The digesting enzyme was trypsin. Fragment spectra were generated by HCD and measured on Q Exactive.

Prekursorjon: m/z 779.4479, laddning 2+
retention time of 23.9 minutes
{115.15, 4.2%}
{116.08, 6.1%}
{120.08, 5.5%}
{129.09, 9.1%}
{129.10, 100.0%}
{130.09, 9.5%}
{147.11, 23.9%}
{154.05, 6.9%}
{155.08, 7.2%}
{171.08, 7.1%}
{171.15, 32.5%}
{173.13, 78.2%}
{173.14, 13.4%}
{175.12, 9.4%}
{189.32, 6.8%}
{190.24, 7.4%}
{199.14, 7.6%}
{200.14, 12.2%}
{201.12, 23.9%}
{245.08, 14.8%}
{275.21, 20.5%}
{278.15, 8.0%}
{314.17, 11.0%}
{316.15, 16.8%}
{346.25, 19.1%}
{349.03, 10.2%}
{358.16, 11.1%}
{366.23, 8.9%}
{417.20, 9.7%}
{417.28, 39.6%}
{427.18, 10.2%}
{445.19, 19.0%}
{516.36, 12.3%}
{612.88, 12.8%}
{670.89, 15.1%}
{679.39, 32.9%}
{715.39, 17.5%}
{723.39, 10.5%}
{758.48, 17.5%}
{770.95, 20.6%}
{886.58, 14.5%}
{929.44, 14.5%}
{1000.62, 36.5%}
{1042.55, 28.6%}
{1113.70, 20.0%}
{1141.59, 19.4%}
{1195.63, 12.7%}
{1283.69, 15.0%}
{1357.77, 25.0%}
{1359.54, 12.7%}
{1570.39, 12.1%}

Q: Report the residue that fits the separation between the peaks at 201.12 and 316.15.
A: The gap comes to 115.03. The residue that fits is aspartate (D), residue mass 115.03.

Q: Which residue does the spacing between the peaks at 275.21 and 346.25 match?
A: The gap is 71.04, which matches alanine (A), residue mass 71.04.

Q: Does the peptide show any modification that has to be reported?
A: No.

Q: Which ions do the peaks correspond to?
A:
y1-H2O: 129.10
a2: 173.13
y4: 417.28
y9: 1000.62
y12²⁺: 679.39
b9: 1042.55
y12: 1357.77
b2: 201.12
y1: 147.11
precursor-NH3²⁺: 770.95
y2: 275.21
y10: 1113.70
y3: 346.25
b4: 445.19
y7: 758.48
b3: 316.15
y12-NH3²⁺: 670.89
b12: 1283.69
int. DE: 245.08
y8: 886.58
y11-H2O²⁺: 612.88
b11-NH3: 1195.63
y5: 516.36
int. AK: 200.14
int. IDE: 358.16
b4-H2O: 427.18
a4: 417.20
y1-NH3: 130.09

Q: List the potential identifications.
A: SIDELNKELVAAKK
Match probability: 99%

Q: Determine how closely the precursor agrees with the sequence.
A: m/z (calc) = 779.4460; error = +2.5 ppm.

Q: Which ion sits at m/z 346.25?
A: The peak at m/z 346.25 belongs to y3, i.e. the last 3 residues (AKK), charge 1+.

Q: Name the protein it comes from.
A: Large ribosomal subunit protein uL29 (rpmC, B0MGU5, Anaerostipes caccae), residues 14 to 27.